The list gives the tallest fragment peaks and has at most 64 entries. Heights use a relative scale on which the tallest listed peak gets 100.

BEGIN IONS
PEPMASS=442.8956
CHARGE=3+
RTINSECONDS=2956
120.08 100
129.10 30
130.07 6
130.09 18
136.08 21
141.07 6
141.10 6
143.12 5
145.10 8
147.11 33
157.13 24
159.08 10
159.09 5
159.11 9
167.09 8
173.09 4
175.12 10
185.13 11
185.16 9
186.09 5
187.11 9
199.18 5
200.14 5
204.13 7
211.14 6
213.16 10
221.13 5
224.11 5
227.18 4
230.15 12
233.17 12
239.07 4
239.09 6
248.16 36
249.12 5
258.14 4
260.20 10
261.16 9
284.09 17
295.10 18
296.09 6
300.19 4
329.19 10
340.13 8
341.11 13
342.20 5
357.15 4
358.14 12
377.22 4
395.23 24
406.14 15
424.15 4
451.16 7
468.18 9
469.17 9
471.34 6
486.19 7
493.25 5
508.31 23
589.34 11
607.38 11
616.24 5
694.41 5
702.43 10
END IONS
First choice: QD[Carbamidomethyl]GQFSVLFTK (confidence 60%) or [Carbamidomethyl]-QDGQFSVLFTK (confidence 25%)
The fragments leave the site open.
Protein's organism: Bos taurus | Precursor neutral mass: 1325.665 Da
Peak annotations (top candidate): 120.08 [immonium F], 129.10 [y1-H2O], 130.09 [y1-NH3], 147.11 [y1], 159.11 [SV-CO internal], 185.16 [VL-CO internal], 186.09 [GQ internal], 187.11 [SV internal], 213.16 [VL internal], 221.13 [FT-CO internal], 230.15 [y2-H2O], 233.17 [LF-CO internal], 248.16 [y2], 249.12 [FT internal], 261.16 [LF internal], 284.09 [b2-NH3], 300.19 [SVL internal], 340.13 [b3-H2O], 341.11 [b3-NH3], 358.14 [b3], 377.22 [y3-H2O], 395.23 [y3], 468.18 [b4-H2O], 469.17 [b4-NH3], 486.19 [b4], 508.31 [y4], 607.38 [y5], 616.24 [b5-NH3], 694.41 [y6]

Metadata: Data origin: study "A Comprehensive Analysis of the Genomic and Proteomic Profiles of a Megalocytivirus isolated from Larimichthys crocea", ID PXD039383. The biological material was derived from Megalocytivirus sp. Recorded for this sample: strain: FD201807; material: supernatant of virus-infected cells; genome: OQ475017. Proteolytic enzyme: trypsin. Spectra were acquired by HCD fragmentation; the instrument was Q Exactive HF.